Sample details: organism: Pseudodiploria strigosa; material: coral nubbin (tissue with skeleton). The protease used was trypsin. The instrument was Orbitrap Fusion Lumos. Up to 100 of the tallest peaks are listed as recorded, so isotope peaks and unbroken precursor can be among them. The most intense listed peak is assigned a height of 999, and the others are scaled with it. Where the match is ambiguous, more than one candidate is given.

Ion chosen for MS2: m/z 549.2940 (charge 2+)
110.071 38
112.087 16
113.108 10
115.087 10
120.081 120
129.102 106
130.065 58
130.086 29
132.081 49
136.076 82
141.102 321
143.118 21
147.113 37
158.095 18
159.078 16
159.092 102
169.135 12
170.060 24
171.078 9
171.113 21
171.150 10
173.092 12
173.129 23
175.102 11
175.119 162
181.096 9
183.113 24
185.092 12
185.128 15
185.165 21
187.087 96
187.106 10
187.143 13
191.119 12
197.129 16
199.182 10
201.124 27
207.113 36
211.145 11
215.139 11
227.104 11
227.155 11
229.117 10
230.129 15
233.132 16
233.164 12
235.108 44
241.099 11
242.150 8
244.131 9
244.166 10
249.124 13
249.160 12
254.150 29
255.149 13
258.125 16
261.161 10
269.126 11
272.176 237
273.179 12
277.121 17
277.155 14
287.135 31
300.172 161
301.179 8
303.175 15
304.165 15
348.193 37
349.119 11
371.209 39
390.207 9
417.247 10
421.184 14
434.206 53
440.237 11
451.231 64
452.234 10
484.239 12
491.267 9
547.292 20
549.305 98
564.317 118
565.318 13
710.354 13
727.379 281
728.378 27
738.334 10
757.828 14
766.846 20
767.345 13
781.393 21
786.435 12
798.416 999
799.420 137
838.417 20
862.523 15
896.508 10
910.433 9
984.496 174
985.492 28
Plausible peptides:
1. LWAYLFER 99%
Error: +2.6 ppm
Backbone bonds with an ion: 7 of 7
Marked peaks: 112.087 is R-NH3 immonium, 120.081 is F immonium, 136.076 is Y immonium, 158.095 is y1-NH3, 159.092 is W immonium, 175.119 is y1, 207.113 is AY-CO internal, 230.129 is WA-CO internal, 233.164 is LF-CO internal, 235.108 is AY internal, 249.124 is FE-CO internal, 249.160 is YL-CO internal, 258.125 is WA internal, 261.161 is LF internal, 272.176 is a2, 273.179 is a2 isotope, 277.121 is FE internal, 277.155 is YL internal, 287.135 is y2-NH3, 300.172 is b2, 304.165 is y2, 348.193 is AYL internal, 371.209 is b3, 390.207 is LFE internal, 434.206 is y3-NH3, 451.231 is y3, 452.234 is y3 isotope, 484.239 is y7-NH3++, 547.292 is y4-NH3, 564.317 is y4, 565.318 is y4 isotope, 710.354 is y5-NH3, 727.379 is y5, 728.378 is y5 isotope, 781.393 is y6-NH3, 798.416 is y6, 799.420 is y6 isotope, 984.496 is y7, 985.492 is y7 isotope